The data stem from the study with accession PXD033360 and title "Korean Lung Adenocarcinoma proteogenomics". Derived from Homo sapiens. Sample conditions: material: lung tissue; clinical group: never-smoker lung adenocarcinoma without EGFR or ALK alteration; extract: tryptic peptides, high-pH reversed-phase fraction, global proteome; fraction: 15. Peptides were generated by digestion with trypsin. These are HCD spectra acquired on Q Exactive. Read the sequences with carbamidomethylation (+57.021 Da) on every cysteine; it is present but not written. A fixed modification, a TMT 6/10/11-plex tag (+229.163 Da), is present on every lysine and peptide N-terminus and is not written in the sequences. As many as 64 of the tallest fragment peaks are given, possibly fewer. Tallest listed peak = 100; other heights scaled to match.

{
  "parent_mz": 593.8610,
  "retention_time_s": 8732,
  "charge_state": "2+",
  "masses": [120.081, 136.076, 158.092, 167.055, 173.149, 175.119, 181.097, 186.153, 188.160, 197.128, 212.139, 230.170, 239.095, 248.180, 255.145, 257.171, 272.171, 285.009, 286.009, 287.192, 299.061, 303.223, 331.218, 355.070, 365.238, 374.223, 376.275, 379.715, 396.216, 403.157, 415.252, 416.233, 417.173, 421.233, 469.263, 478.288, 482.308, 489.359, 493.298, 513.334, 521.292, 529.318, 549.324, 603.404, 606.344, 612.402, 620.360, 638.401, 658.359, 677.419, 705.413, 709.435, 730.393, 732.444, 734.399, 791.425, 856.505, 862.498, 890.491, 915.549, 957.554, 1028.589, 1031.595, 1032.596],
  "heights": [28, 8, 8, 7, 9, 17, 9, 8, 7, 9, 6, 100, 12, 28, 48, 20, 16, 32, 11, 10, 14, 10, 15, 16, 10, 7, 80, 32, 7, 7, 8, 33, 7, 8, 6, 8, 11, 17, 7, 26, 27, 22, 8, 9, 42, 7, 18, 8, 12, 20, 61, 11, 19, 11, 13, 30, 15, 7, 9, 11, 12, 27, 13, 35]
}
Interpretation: TFAGVPIPR
Probability: 99%
Mods: only the fixed ones | Formula: C53[13C]4H92N13[15N]O13 | Calculated monoisotopic mass: 1185.7073 Da | Mass error: +0.1 ppm | Explained intensity: 37% | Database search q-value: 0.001 | Neutral mass: 1185.707 Da
Fragment ions: 175.119 = y1 +R; 272.171 = y2 +P; 482.308 = y4 +PI; 638.401 = y6 +GV; 709.435 = y7 +A; 856.505 = y8 +F; 331.218 = b1 +T; 478.288 = b2 +F; 549.324 = b3 +A; 606.344 = b4 +G; 705.413 = b5 +V; 915.549 = b7 +PI; 158.092 = y1-NH3; 255.145 = y2-NH3; 303.223 = a1; 677.419 = a5; 120.081 = F immonium; 230.170 = tag ion